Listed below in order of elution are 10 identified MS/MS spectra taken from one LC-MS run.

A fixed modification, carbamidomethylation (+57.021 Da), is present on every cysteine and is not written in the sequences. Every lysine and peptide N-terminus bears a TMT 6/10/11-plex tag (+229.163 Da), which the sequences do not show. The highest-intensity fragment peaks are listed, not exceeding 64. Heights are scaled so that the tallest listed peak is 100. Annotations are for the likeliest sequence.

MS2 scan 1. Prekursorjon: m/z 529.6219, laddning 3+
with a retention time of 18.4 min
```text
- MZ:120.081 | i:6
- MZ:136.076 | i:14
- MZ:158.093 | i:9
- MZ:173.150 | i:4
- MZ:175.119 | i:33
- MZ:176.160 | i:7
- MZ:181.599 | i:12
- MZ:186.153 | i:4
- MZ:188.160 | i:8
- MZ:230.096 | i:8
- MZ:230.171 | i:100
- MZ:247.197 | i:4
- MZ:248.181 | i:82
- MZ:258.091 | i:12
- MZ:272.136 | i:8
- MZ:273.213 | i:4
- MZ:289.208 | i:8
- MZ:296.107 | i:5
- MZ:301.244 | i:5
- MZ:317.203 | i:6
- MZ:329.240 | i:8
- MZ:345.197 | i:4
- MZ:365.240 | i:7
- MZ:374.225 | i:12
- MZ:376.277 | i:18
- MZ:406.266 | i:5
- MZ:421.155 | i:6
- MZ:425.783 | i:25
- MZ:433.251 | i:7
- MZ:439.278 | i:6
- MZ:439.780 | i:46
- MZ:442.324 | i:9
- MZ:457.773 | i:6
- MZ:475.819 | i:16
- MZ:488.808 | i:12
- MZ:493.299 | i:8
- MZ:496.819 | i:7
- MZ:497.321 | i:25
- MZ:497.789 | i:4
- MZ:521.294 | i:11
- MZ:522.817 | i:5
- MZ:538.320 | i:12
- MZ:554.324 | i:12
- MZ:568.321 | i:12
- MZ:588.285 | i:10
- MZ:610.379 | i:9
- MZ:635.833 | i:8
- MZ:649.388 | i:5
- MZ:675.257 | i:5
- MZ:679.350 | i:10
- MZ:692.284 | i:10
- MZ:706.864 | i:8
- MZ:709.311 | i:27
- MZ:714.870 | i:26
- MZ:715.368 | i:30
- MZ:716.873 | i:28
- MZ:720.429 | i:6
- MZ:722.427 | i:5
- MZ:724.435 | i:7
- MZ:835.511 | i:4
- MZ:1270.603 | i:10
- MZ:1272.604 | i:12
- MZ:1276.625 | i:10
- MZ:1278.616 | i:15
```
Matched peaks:
230.171 → cleaved tag
439.780 → b4(2+)
175.119 → y1
709.311 → y5
136.076 → imm(Y)
374.225 → b2
568.321 → b6(2+)
521.294 → b3
692.284 → y5-17
158.093 → y1-17
635.833 → y8(2+)
493.299 → a3
272.136 → y2-17
289.208 → a1
317.203 → b1
120.081 → imm(F)
421.155 → internal PCY
Suggested sequence: SGFKPCYNR 99%
Residues the ladder does not order: P5-C6, Y7-N8

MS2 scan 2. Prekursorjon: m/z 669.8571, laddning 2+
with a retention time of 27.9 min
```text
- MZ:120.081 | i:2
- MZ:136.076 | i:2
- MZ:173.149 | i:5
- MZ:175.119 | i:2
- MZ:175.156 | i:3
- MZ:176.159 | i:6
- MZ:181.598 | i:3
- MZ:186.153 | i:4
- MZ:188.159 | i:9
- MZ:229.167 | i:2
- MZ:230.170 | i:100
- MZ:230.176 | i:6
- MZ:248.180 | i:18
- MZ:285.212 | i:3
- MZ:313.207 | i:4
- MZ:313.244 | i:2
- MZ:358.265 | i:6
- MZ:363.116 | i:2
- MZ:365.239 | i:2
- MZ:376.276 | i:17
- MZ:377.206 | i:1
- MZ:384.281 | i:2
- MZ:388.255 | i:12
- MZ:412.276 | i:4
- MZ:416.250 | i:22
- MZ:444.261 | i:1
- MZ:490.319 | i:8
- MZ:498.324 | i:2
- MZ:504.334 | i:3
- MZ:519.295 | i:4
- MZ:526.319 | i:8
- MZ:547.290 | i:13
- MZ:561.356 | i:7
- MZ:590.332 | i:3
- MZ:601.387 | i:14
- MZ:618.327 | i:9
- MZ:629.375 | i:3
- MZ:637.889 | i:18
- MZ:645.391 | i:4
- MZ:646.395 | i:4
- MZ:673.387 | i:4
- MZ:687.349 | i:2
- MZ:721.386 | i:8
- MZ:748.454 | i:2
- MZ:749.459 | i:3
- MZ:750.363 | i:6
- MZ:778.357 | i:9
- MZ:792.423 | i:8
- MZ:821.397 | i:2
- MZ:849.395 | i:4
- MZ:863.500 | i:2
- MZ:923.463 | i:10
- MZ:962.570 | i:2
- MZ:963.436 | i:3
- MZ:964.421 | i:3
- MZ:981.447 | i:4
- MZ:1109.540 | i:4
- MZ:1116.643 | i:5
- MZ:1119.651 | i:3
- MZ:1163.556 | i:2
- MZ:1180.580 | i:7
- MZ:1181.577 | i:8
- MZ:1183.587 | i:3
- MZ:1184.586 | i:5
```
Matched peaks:
230.170 → cleaved tag
416.250 → b1
376.276 → y1
547.290 → b2
388.255 → a1
923.463 → y6
618.327 → b3
778.357 → b4
792.423 → y5
490.319 → y2
721.386 → y4
561.356 → y3
358.265 → y1-18
750.363 → a4
849.395 → b5
519.295 → a2
963.436 → b6
590.332 → a3
363.116 → internal MAC
821.397 → a5
Suggested sequence: WMACANK 99%
Residues the ladder does not order: none

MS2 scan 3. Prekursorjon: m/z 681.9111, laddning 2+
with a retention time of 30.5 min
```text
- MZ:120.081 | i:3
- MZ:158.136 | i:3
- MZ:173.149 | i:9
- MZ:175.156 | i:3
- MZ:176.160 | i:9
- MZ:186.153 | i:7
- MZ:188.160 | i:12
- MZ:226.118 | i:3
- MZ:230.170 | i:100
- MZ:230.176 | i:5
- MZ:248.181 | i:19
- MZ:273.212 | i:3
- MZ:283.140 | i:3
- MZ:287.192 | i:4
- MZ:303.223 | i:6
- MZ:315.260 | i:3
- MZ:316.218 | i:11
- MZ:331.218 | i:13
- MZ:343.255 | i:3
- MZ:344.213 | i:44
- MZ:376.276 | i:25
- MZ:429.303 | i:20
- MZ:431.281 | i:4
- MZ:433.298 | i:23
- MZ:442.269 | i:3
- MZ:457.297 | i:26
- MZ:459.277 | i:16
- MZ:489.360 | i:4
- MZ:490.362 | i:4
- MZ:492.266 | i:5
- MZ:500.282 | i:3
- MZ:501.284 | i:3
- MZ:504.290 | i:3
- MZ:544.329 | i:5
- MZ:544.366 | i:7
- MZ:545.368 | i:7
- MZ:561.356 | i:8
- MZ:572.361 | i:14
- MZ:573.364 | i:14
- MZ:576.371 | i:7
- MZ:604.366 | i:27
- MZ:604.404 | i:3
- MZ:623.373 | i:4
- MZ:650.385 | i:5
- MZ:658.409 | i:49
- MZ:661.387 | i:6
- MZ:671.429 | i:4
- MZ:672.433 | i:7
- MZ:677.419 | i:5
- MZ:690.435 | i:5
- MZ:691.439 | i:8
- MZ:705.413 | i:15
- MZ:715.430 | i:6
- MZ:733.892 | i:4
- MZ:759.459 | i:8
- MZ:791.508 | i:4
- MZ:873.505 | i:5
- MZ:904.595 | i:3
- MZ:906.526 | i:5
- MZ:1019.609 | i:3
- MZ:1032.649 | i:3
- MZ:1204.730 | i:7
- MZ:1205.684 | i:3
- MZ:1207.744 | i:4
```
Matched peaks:
230.170 → cleaved tag
658.409 → y4
344.213 → b1
604.366 → b3
457.297 → b2
376.276 → y1
433.298 → y2
429.303 → a2
705.413 → b4
316.218 → a1
759.459 → y5
561.356 → y3
576.371 → a3
906.526 → y6
677.419 → a4
544.329 → y3-17
283.140 → internal PQG
226.118 → internal PQ
120.081 → imm(F)
1019.609 → y7
Suggested sequence: NLFTPQGK 99%
Residues the ladder does not order: none

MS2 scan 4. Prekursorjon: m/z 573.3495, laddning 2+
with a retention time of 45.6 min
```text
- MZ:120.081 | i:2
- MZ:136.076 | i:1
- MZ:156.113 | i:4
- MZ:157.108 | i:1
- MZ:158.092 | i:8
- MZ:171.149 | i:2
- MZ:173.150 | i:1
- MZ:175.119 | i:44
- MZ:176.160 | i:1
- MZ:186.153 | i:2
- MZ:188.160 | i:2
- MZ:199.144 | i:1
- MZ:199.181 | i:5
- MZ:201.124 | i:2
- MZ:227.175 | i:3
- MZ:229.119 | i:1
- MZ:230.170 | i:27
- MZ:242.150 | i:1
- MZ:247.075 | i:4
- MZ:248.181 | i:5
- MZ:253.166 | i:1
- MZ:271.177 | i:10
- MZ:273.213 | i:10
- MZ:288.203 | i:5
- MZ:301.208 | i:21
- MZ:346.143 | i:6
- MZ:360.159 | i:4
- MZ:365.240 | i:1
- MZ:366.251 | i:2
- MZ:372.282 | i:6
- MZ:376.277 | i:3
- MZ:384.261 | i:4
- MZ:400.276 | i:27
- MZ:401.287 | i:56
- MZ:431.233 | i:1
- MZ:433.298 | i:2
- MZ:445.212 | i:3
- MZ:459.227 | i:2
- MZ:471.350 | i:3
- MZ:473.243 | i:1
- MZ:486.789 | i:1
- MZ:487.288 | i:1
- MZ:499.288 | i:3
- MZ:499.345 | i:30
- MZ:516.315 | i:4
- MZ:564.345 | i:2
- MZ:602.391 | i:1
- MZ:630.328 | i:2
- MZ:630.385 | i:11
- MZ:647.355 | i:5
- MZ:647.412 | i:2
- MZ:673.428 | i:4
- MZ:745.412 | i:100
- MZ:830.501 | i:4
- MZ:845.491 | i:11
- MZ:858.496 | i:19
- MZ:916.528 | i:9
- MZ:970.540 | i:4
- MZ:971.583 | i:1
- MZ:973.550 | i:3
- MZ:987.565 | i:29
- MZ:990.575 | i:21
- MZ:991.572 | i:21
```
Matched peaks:
745.412 → b5
401.287 → y3
175.119 → y1
499.345 → b3
400.276 → b2
230.170 → cleaved tag
301.208 → b1
858.496 → b6
845.491 → y7
630.385 → b4
271.177 → y2-17
273.213 → a1
158.092 → y1-17
372.282 → a2
346.143 → internal VMD
288.203 → y2
199.181 → internal LL-28
647.355 → y5
247.075 → internal MD
384.261 → y3-17
830.501 → a6
360.159 → internal MDL
516.315 → y4
471.350 → a3
499.288 → y4-17
445.212 → internal VVMD
227.175 → internal LL
630.328 → y5-17
459.227 → internal VMDL
201.124 → internal DL-28
171.149 → internal VV-28
564.345 → precursor-18(2+)
971.583 → b7
157.108 → y1-18
229.119 → internal DL
602.391 → a4
473.243 → internal MDLL
199.144 → internal VV
Suggested sequence: AVVMDLLR 99%
Residues the ladder does not order: none

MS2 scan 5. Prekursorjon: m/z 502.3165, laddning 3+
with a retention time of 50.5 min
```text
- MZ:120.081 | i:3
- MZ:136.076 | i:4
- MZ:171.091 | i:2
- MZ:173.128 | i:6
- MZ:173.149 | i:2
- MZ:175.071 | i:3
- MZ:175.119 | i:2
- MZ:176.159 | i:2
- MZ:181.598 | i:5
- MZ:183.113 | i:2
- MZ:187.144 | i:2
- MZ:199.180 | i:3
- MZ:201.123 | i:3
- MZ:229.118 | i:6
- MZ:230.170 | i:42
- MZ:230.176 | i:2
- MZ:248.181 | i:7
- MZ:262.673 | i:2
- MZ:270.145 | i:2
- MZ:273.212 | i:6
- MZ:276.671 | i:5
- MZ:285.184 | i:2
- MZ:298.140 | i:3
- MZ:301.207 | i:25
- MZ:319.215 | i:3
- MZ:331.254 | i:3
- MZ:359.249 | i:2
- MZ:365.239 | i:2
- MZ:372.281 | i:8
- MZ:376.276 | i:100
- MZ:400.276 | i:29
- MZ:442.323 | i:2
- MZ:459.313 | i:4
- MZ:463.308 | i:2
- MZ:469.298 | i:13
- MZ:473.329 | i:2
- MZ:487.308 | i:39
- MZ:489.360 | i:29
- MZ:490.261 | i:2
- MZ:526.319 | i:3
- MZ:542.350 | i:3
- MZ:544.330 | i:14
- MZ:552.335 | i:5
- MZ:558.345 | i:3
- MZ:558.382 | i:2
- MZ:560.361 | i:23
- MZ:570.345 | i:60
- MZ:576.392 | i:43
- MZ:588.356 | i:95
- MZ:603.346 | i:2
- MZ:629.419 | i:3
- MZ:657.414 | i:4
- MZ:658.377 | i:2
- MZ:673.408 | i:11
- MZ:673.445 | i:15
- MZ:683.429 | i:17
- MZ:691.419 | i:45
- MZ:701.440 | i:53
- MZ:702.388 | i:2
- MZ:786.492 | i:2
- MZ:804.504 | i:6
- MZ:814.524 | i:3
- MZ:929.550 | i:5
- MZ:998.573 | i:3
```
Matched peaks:
376.276 → y1
588.356 → b4
570.345 → b4-18
701.440 → b5
691.419 → y4
576.392 → y3
230.170 → cleaved tag
487.308 → b3
400.276 → b2
489.360 → y2
301.207 → b1
560.361 → a4
683.429 → b5-18
673.445 → a5
544.330 → y8-18(2+)
469.298 → b3-18
673.408 → y4-18
372.281 → a2
173.128 → internal SL-28
273.212 → a1
804.504 → y5
229.118 → internal ID
929.550 → b7
459.313 → a3
998.573 → b8-18
814.524 → b6
201.123 → internal SL
359.249 → y1-17
558.382 → y3-18
786.492 → y5-18
183.113 → internal SL-18
Suggested sequence: AVSTLIDSLK 99%
Residues the ladder does not order: none

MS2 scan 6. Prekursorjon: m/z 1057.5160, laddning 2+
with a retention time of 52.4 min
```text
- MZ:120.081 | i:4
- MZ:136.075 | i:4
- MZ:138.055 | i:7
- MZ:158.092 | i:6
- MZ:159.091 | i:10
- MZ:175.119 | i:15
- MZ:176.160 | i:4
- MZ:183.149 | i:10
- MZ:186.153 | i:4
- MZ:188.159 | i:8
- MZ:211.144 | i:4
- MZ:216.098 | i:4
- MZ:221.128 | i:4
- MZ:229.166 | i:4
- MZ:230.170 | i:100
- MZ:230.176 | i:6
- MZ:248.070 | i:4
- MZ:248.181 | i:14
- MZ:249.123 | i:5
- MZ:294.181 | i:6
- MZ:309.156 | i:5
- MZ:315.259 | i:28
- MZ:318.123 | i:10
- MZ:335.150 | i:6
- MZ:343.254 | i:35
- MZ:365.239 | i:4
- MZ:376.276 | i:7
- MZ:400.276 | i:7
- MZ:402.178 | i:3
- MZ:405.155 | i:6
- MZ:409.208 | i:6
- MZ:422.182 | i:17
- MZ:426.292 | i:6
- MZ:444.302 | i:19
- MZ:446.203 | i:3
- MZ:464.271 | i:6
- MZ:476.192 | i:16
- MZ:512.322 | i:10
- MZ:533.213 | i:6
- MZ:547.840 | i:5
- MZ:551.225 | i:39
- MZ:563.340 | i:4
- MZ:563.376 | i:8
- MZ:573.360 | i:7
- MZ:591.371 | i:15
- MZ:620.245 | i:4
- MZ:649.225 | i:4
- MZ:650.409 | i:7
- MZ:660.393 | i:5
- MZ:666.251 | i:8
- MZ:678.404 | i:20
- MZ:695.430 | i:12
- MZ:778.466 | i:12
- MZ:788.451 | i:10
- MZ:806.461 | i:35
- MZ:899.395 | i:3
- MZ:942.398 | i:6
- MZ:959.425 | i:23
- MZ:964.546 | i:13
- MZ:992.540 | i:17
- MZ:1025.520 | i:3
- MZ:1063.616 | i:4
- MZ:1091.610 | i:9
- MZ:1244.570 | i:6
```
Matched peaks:
230.170 → cleaved tag
551.225 → y4
343.254 → b1
806.461 → b5
315.259 → a1
959.425 → y8-64
678.404 → b4
444.302 → b2
992.540 → b6
422.182 → y3
175.119 → y1
591.371 → b3
964.546 → a6
778.466 → a5
183.149 → internal PL-28
318.123 → y2-17
788.451 → b5-18
159.091 → imm(W)
1091.610 → b7
666.251 → y5
563.376 → a3
650.409 → a4
573.360 → b3-18
335.150 → y2
405.155 → y3-17
158.092 → y1-17
1244.570 → y10-64
533.213 → y4-18
426.292 → b2-18
660.393 → b4-18
249.123 → internal TF
120.081 → imm(F)
248.070 → internal SC
211.144 → internal PL
216.098 → internal SQ
649.225 → y5-17
221.128 → internal TF-28
1063.616 → a7
402.178 → internal SQW
1025.520 → precursor-64(2+)
Suggested sequence: ITFSQWVPLM[+15.9949]DESCR 99%
Residues the ladder does not order: P8-M10

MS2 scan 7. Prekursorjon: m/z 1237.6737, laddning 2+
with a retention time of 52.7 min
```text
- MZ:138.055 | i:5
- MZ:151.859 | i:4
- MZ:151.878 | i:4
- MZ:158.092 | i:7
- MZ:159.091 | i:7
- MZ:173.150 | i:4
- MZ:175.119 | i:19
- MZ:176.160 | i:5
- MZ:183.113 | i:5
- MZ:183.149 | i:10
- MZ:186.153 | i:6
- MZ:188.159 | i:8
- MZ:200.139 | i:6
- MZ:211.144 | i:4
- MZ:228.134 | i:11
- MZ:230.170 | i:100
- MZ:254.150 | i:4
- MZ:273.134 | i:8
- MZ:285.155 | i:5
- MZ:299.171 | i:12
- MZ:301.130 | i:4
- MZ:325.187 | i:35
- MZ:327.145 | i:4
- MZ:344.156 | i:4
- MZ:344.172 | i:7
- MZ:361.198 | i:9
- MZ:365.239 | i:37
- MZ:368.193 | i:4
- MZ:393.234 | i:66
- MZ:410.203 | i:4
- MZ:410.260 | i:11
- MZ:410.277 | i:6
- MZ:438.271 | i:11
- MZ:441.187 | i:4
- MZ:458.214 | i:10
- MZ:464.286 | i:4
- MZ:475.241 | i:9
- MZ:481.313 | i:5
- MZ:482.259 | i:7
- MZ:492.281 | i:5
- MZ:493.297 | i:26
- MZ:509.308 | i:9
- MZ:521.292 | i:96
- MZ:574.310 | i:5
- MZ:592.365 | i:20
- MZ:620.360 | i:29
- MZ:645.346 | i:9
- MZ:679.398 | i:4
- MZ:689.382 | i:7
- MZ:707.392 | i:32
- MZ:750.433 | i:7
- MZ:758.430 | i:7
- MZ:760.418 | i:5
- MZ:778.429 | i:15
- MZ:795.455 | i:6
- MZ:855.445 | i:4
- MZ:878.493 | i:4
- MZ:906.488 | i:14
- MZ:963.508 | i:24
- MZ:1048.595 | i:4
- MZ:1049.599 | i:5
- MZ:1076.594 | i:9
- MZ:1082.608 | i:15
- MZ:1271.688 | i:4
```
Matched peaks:
230.170 → cleaved tag
521.292 → b2
393.234 → b1
365.239 → a1
325.187 → internal PLN
707.392 → b4
620.360 → b3
493.297 → a2
963.508 → b7
592.365 → a3
175.119 → y1
1082.608 → y9
778.429 → b5
906.488 → b6
299.171 → internal QGI
228.134 → internal QV
438.271 → internal PLNL
183.149 → internal PL-28
458.214 → y3-17
1076.594 → b8
509.308 → internal PLNLA
645.346 → y5
361.198 → y2
475.241 → y3
273.134 → internal NW-28
750.433 → a5
344.172 → y2-17
159.091 → imm(W)
758.430 → y6
689.382 → b4-18
158.092 → y1-17
200.139 → internal QV-28
760.418 → b5-18
1049.599 → a8 13C
574.310 → y4
285.155 → internal AVN
301.130 → internal NW
855.445 → y7-17
679.398 → a4
1048.595 → a8
211.144 → internal PL
878.493 → a6
344.156 → internal SAQG
Suggested sequence: YQVSAQGIQSTPLNLAVNWR 99%
Residues the ladder does not order: Q9-T11, P12-N14

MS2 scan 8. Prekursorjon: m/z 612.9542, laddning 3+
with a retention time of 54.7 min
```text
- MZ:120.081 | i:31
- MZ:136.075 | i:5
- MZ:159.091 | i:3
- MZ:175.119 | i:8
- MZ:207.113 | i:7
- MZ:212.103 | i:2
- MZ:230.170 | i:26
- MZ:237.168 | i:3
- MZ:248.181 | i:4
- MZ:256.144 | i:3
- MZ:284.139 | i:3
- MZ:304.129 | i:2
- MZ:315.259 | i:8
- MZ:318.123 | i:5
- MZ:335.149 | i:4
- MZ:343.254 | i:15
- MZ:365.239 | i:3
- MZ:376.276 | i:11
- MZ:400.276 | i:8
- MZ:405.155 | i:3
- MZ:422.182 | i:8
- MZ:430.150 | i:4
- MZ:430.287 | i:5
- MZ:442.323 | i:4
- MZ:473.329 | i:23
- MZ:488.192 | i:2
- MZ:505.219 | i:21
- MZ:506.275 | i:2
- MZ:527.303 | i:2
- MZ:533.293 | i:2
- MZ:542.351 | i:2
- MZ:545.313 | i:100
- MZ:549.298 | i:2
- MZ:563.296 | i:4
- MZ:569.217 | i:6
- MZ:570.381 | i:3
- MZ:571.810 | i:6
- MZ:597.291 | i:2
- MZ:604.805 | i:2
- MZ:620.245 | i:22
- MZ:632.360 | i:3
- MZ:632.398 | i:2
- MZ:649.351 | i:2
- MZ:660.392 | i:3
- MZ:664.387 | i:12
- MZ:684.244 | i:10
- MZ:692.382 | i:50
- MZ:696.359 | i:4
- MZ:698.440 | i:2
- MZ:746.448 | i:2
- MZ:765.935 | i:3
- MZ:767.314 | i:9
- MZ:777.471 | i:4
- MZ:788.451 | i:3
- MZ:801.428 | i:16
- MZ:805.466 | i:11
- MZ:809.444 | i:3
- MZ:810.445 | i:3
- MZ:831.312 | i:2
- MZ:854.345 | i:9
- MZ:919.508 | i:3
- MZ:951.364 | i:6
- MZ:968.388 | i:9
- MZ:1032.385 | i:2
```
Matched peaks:
545.313 → b3
692.382 → b4
120.081 → imm(F)
230.170 → cleaved tag
620.245 → y5-64
505.219 → y4-64
343.254 → b1
664.387 → a4
805.466 → b5
684.244 → y5
767.314 → y6-64
854.345 → y7-64
968.388 → y8-64
422.182 → y3
315.259 → a1
175.119 → y1
569.217 → y4
430.287 → b2
318.123 → y2-17
777.471 → a5
335.149 → y2
919.508 → b6
405.155 → y3-17
527.303 → b3-18
831.312 → y6
1032.385 → y8
Suggested sequence: ISDFLNSFDM[+15.9949]SCR 99%
Residues the ladder does not order: none

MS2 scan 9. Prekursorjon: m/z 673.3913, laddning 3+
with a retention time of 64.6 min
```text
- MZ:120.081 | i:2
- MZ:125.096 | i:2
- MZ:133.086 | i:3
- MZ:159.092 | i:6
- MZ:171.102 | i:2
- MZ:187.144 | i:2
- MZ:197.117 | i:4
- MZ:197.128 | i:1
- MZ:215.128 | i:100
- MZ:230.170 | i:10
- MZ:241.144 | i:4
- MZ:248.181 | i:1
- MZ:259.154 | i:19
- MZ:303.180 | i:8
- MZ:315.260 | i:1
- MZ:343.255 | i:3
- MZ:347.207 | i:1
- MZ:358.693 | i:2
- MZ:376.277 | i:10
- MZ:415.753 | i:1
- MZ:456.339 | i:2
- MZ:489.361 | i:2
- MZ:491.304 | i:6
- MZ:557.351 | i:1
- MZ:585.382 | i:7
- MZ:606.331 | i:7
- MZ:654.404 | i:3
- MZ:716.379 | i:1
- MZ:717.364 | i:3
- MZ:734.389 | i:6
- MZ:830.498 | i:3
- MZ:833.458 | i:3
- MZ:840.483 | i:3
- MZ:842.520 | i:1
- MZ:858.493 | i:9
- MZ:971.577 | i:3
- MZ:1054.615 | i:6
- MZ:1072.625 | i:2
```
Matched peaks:
230.170 → cleaved tag
376.277 → y1
858.493 → b5
585.382 → b3
606.331 → y3
734.389 → y4
1054.615 → b7-18
159.092 → imm(W)
491.304 → y2
830.498 → a5
343.255 → b1
833.458 → y5
654.404 → b4-18
971.577 → b6
840.483 → b5-18
717.364 → y4-17
456.339 → b2
1072.625 → b7
358.693 → y4-18(2+)
716.379 → y4-18
315.260 → a1
Suggested sequence: LLESWLTLVQDDK 99%
Residues the ladder does not order: S4-W5

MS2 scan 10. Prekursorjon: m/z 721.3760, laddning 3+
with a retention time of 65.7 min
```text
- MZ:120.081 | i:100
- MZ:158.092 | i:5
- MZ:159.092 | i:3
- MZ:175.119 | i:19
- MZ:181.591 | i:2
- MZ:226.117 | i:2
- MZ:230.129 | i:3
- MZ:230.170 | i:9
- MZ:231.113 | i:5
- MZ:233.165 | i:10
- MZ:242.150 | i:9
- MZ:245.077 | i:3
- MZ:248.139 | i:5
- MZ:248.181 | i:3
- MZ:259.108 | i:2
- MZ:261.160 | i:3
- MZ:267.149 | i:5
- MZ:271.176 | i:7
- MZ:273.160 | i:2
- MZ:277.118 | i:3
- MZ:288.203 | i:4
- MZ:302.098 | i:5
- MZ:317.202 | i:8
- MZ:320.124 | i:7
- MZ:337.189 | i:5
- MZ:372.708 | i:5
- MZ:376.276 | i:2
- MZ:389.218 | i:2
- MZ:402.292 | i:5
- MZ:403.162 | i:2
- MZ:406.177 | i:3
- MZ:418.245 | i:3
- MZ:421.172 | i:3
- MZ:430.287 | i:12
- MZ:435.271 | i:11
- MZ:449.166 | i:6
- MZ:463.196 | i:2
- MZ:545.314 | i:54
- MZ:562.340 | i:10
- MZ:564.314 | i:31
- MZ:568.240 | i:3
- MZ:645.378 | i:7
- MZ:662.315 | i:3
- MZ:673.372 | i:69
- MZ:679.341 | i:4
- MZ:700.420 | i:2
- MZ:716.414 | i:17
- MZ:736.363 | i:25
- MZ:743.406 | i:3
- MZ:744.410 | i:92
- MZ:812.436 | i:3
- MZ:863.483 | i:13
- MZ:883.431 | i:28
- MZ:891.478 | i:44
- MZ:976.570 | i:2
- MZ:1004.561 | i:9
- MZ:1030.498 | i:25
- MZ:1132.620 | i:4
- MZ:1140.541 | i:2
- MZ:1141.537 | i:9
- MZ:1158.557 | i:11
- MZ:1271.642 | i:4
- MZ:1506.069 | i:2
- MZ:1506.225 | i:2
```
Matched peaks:
120.081 → imm(F)
744.410 → b5
673.372 → b4
545.314 → b3
891.478 → b6
564.314 → y4
883.431 → y7
736.363 → y6
1030.498 → y8
175.119 → y1
716.414 → a5
863.483 → a6
430.287 → b2
435.271 → y3
1158.557 → y9
233.165 → internal FL-28
1141.537 → y9-17
230.170 → cleaved tag
1004.561 → b7
242.150 → internal LQ
317.202 → b1
320.124 → internal FGD
645.378 → a4
271.176 → y2-17
449.166 → internal FGDE
158.092 → y1-17
402.292 → a2
302.098 → internal GDE
1271.642 → y10
1132.620 → b8
679.341 → y5
288.203 → y2
418.245 → y3-17
261.160 → internal FL
277.118 → internal EF
245.077 → internal DE
662.315 → y5-17
976.570 → a7
1140.541 → y9-18
389.218 → internal FLQ
259.108 → internal EF-18
Suggested sequence: SIDQAFLQFFGDEFLR 99%
Residues the ladder does not order: none

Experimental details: organism=Rattus norvegicus. Conditions of this sample: material: whole brain. The sample was digested using trypsin. Run on Orbitrap Fusion, fragmented with HCD.